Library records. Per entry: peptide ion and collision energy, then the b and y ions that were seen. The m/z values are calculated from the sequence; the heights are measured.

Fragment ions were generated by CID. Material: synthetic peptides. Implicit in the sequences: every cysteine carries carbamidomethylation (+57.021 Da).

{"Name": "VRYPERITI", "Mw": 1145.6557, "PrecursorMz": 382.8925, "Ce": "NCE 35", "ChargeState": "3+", "peaks": [[132.102,0.085,"y1"],[210.124,0.004,"b3++"],[233.150,0.052,"y2"],[256.177,0.015,"b2"],[258.650,0.007,"b4++"],[316.192,0.001,"y5++"],[323.171,0.092,"b5++"],[346.234,0.018,"y3"],[364.719,0.089,"y6++"],[401.222,0.087,"b6++"],[419.240,0.049,"b3"],[446.250,0.032,"y7++"],[457.764,0.211,"b7++"],[502.335,0.070,"y4"],[508.288,1.000,"b8++"],[516.293,0.005,"b4"],[524.301,0.061,"y8++"],[631.377,0.021,"y5"],[645.336,0.002,"b5"],[728.430,0.004,"y6"]]}

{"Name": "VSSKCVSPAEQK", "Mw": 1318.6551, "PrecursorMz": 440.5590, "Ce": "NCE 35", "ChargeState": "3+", "peaks": [[138.089,0.001,"y2++"],[147.113,0.013,"y1"],[187.108,0.060,"b2"],[238.129,0.001,"y4++"],[274.140,0.004,"b3"],[275.171,0.039,"y2"],[286.656,0.450,"y5++"],[330.172,0.122,"y6++"],[331.171,0.063,"b6++"],[374.687,0.776,"b7++"],[379.706,0.033,"y7++"],[402.235,0.022,"b4"],[404.214,0.047,"y3"],[423.213,0.139,"b8++"],[458.731,0.035,"b9++"],[459.721,0.021,"y8++"],[475.251,0.068,"y4"],[523.253,0.077,"b10++"],[523.769,0.077,"y9++"],[562.265,0.050,"b5"],[567.285,0.419,"y10++"],[572.304,1.000,"y5"],[587.282,0.025,"b11++"],[610.801,0.397,"y11++"],[659.336,0.090,"y6"],[661.334,0.067,"b6"],[748.366,0.136,"b7"],[758.404,0.003,"y7"],[845.419,0.001,"b8"],[918.435,0.003,"y8"],[1045.498,0.003,"b10"]]}

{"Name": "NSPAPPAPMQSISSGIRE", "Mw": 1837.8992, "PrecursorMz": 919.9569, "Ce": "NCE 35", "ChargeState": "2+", "peaks": [[299.135,0.003,"b3"],[304.162,0.008,"y2"],[370.172,0.014,"b4"],[417.246,0.001,"y3"],[467.225,0.006,"b5"],[474.267,0.009,"y4"],[554.277,0.001,"y10++"],[561.299,0.016,"y5"],[564.278,0.001,"b6"],[602.803,0.001,"y11++"],[635.315,0.029,"b7"],[638.322,0.003,"y12++"],[648.331,0.037,"y6"],[686.848,0.003,"y13++"],[732.367,0.001,"b8"],[735.375,1.000,"y14++"],[761.415,0.008,"y7"],[770.893,0.008,"y15++"],[819.419,0.447,"y16++"],[846.430,0.028,"b17++"],[848.447,0.016,"y8"],[862.935,0.065,"y17++"],[863.408,0.065,"b9"],[976.506,0.008,"y9"],[991.467,0.008,"b10"],[1078.499,0.007,"b11"],[1107.546,0.002,"y10"],[1191.583,0.023,"b12"],[1204.599,0.136,"y11"],[1275.636,0.008,"y12"],[1278.615,0.009,"b13"],[1365.647,0.006,"b14"],[1372.689,0.035,"y13"],[1422.668,0.002,"b15"],[1469.742,0.155,"y14"],[1535.752,0.017,"b16"],[1540.779,0.007,"y15"],[1637.832,0.004,"y16"],[1691.853,0.001,"b17"]]}